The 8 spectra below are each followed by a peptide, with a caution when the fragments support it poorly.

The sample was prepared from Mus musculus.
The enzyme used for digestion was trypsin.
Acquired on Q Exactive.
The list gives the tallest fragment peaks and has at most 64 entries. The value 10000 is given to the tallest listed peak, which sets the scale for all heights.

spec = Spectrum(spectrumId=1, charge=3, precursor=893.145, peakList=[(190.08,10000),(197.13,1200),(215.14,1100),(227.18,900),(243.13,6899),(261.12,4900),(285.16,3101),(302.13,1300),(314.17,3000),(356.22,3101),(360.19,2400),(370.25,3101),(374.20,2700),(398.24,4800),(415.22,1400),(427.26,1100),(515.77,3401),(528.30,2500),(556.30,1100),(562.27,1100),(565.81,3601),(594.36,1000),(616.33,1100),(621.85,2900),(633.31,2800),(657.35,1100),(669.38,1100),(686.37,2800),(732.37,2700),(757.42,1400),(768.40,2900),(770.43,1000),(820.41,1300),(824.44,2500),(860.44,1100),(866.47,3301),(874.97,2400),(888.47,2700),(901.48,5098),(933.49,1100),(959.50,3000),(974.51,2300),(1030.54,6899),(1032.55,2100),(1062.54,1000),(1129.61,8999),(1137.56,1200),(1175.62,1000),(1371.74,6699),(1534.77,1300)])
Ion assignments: y2 190.08; b12 1129.61; int(LE) 243.13; b11 1030.54; b14 1371.74; y3 261.12; b5 398.24; int(GVGA) 285.16; int(EIL) 356.22; a5 370.25; int(AEI) 314.17; b10 959.50; int(PVYMAA) 633.31; y4 374.20; b9 888.47; int(PVY) 360.19; int(LTAE) 415.22; b8 757.42; int(TAE) 302.13; int(PV) 197.13; int(LT) 215.14; int(AEIL) 427.26; int(PVYMA) 562.27; y6 616.33; b7 594.36; int(IL) 227.18
Best match: IGVGAPVYMAAVLEYLTAEILELAGN
Confidence: very high
Alternative assignments: none in contention

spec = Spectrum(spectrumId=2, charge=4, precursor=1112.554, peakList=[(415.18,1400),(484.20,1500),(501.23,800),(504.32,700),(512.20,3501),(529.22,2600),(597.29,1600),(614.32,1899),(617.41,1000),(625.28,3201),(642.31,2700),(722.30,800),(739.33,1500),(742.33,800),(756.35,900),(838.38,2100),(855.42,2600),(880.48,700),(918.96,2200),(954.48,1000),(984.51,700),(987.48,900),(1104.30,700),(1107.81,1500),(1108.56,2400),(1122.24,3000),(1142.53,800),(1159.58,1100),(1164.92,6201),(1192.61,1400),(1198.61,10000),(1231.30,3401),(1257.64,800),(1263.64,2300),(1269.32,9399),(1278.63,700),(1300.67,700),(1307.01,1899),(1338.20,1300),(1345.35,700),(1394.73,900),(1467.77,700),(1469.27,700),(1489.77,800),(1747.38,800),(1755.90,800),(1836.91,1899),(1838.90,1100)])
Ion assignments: none
Best match: unidentified

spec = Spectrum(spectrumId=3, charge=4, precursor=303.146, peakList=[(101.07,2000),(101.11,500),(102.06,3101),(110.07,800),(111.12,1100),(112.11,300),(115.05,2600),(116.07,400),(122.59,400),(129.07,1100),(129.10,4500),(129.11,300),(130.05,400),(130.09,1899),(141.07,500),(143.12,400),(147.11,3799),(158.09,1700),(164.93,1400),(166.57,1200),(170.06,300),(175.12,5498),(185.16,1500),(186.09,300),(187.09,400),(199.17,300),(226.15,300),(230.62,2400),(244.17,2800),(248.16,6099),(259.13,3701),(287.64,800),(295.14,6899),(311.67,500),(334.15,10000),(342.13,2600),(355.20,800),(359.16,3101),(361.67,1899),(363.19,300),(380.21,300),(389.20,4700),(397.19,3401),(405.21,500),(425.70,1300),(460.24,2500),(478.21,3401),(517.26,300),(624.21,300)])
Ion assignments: y1 175.12; y5^2+ 259.13; b2 115.05; y4 460.24; y4^2+ 230.62; y1-17 158.09; y6^2+ 287.64; Imm-R 129.11; y3 363.19; y5 517.26
Best match: GGPGGPGGPGGPMGR at M+2
Confidence: moderate
Alternative assignments: none in contention

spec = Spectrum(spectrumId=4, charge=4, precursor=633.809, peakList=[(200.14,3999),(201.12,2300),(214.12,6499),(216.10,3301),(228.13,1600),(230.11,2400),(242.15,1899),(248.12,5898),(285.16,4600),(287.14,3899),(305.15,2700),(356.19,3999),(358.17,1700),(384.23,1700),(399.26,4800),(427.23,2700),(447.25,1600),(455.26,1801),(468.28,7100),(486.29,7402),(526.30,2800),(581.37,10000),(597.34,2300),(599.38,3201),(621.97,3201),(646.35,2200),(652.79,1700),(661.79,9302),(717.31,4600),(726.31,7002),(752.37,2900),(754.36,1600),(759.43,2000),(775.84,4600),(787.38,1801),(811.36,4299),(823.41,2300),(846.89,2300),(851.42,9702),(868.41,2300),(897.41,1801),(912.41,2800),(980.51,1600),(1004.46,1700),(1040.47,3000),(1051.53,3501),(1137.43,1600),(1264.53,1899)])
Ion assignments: y14^2+ 661.79; y15^2+ 726.31; b3 214.12; b4 285.16; y15-18^2+ 717.31; y16^2+ 775.84; y17^2+ 811.36; b5 356.19; int(GTG) 216.10; b7 526.30; b6 427.23; b8 597.34; y18^2+ 846.89; int(AAV) 242.15; y19^2+ 897.41; y14-18^2+ 652.79
Best match: AAAAAAVAAATAAVEGTGGSGGGPHHHHQ
Confidence: high
Alternative assignments: none in contention

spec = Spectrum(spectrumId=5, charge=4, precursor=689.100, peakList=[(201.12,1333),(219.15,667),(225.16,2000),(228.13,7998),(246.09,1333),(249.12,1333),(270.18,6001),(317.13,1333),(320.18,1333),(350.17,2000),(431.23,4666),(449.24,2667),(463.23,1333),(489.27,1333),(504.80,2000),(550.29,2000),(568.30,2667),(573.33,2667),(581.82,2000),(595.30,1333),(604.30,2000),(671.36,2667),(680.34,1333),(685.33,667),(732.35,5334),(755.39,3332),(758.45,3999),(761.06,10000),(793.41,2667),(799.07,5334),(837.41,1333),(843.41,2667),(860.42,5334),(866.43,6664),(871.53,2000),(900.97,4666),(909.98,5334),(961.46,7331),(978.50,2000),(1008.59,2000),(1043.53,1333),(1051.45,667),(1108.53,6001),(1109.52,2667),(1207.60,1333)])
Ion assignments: y21^3+ 761.06; b3 228.13; y24^3+ 866.43; y22^3+ 799.07; b25^3+ 860.42; y17^2+ 909.98; y17-18^2+ 900.97; y7 758.45; y5 573.33; y9^2+ 504.80; y8 871.53; y18^2+ 978.50; y9 1008.59; int(MN) 246.09; int(AMN) 317.13; int(PVEH) 463.23
Best match: GVAMNPVEHP(+15.99)FGGGNHQHIGKPSTIR
Confidence: very low
Alternative assignments: GVAMNPVEHPFGGGNH(+15.99)QHIGKPSTIR (very low)
Same sequence; the site is what is uncertain.

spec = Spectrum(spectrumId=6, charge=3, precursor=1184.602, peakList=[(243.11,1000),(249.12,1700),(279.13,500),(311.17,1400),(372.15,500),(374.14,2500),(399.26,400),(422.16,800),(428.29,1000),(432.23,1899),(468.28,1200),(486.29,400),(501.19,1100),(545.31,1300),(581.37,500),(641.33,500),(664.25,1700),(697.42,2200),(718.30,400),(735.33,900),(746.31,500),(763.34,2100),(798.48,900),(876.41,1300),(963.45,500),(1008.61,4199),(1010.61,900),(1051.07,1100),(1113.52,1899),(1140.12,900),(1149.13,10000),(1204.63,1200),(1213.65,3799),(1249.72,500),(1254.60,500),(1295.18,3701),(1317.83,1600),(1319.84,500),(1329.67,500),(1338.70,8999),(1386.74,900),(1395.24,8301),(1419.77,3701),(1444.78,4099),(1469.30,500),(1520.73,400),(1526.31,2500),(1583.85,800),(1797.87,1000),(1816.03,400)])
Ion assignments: y20^2+ 1149.13; y23^2+ 1338.70; y24^2+ 1395.24; y25^2+ 1444.78; y21^2+ 1213.65; y22^2+ 1295.18; y26^2+ 1526.31; b7 763.34; y4 432.23; b6 664.25; y5 545.31; b8 876.41; y21-18^2+ 1204.63; b5 501.19; y18^2+ 1051.07; b3 243.11; y20-18^2+ 1140.12; y24-17^2+ 1386.74; int(EEY) 422.16; b4 372.15; b7-17 746.31; b9 963.45; y23-18^2+ 1329.67
Best match: GGQEEYVLSYEPVN(+0.98)QQEVNYTRPVIILGPMK
Confidence: very low
Alternative assignments: GGQEEYVLSYEPVNQQEVN(+0.98)YTRPVIILGPMK (very low); GGQEEYVLSYEPVNQ(+0.98)QEVNYTRPVIILGPMK (very low); GGQEEYVLSYEPVNQQ(+0.98)EVNYTRPVIILGPMK (very low)
Same sequence; the site is what is uncertain.

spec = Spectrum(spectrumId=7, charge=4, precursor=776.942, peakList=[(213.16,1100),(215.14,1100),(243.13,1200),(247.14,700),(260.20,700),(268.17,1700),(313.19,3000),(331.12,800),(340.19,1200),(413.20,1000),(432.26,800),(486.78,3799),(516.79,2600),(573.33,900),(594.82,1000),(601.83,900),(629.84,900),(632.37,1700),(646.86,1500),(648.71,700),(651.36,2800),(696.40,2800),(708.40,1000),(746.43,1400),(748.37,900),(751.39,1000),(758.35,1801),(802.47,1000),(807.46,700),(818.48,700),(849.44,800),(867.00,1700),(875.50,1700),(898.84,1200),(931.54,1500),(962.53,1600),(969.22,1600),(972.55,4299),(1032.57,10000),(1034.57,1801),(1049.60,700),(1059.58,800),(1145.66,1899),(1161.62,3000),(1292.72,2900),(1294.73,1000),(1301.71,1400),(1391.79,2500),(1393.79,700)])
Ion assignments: none
Best match: unknown

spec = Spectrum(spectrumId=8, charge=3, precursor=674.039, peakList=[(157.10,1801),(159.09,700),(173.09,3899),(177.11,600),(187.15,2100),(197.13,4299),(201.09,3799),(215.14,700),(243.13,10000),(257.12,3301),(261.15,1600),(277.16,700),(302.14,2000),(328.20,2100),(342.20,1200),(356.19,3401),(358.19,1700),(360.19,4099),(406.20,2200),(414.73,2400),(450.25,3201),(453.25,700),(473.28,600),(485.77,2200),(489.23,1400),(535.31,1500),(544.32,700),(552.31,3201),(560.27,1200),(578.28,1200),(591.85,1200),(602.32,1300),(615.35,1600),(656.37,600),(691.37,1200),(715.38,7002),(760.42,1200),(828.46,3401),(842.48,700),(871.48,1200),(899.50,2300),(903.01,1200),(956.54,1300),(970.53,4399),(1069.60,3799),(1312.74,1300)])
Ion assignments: y2-18 243.13; b8 715.38; b11 970.53; int(PV) 197.13; int(PVY) 360.19; int(TA) 173.09; int(AE) 201.09; b12 1069.60; b5 356.19; b9 828.46; int(GAGA) 257.12; b7 552.31; b10 899.50; int(LEY) 406.20; int(LT-28) 187.15; a5 328.20; int(TAE) 302.14; b2 157.10; y2 261.15; int(PVYLAA) 615.35; int(VLE) 342.20; y6-18 691.37; int(LT) 215.14; int(YL) 277.16; b6 453.25; int(PVYLA) 544.32; int(PVYL) 473.28
Best match: VGAGAPVYLAAVLEYLTAEI
Confidence: very high
Alternative assignments: none in contention